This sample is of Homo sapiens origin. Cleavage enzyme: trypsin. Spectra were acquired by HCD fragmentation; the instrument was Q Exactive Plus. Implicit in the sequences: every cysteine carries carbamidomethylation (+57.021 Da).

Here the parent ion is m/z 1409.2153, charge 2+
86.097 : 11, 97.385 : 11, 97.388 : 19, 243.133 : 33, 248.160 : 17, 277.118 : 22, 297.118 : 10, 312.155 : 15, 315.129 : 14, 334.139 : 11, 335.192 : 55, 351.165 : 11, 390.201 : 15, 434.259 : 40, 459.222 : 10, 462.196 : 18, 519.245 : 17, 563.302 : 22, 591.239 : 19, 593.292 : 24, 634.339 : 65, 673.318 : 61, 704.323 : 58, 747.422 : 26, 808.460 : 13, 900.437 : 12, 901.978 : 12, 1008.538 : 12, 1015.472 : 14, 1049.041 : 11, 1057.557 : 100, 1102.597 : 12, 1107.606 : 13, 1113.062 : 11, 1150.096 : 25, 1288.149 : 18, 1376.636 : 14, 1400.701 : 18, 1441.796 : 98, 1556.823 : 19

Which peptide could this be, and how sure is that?
IEFEGQPVDFVDPNKQNLIAEVSTK
Estimated confidence: 0.99

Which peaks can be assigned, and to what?
86.10 (Imm-L/I) | 243.13 (b2) | 248.16 (y2) | 277.12 (int. EF) | 297.12 (int. EGQ-H2O) | 312.16 (int. PVD) | 315.13 (int. EGQ) | 334.14 (int. FEG) | 335.19 (y3) | 390.20 (b3) | 434.26 (y4) | 459.22 (int. PVDF) | 462.20 (int. FEGQ) | 519.25 (b4) | 563.30 (y5) | 634.34 (y6) | 673.32 (int. PVDFVD) | 704.32 (b6) | 747.42 (y7) | 900.44 (b8) | 901.98 (y16++) | 1015.47 (b9) | 1049.04 (y19-NH3++) | 1057.56 (y19++) | 1102.60 (y10) | 1150.10 (y21++) | 1288.15 (y23++) | 1376.64 (b12) | 1400.70 (parent-NH3++) | 1441.80 (y13) | 1556.82 (y14)

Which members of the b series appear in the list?
b2, b3, b4, b6, b8, b9 and b12.